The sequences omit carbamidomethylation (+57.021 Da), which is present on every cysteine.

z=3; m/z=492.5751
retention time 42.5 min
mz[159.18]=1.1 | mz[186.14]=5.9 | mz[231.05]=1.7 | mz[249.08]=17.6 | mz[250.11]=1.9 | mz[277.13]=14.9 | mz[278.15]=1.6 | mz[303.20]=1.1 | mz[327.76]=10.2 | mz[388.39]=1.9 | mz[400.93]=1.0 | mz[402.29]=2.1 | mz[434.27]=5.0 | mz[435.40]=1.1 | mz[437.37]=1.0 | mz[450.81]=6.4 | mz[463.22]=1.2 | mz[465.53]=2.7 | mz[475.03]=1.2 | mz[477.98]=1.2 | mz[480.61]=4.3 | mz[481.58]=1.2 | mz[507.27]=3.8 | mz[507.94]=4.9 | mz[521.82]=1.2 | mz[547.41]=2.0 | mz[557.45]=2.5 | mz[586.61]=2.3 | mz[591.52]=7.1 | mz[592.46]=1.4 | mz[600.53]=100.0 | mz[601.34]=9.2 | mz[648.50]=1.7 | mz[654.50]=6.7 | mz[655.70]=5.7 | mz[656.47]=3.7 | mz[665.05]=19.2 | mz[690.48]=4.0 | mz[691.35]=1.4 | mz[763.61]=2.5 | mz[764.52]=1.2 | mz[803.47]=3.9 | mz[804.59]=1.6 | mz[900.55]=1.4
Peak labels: 249.08 a2+, 277.13 b2+, 434.27 y3+, 435.40 y3+ M+1, 450.81 y7++, 465.53 b7++, 507.27 y8++, 591.52 y9-H2O++, 600.53 y9++, 665.05 y10++, 763.61 y6+, 764.52 y6+ M+1
Candidate: FEWIHDTLCVR
Confidence: confident, 99%
Mods: only the fixed ones | Chemical formula: C67H98N18O18S | Calculated monoisotopic mass: 1474.7027 Da | Error: +0.5 ppm | Organism: Trypanosoma brucei

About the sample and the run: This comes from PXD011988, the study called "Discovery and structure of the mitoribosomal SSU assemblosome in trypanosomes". Sample species: Trypanosoma brucei brucei TREU927. Reduction (TCEP), alkylation (iodoacetamide), Lys-C and trypsin digestion, Sep-Pak tC18 cleanup; LC-MS/MS on LTQ Orbitrap Elite, 120,000 resolution MS1, ion trap fragmentation. The digesting enzyme was trypsin. The data come from LTQ Orbitrap Elite. Fragment m/z values are accurate only to about 0.5.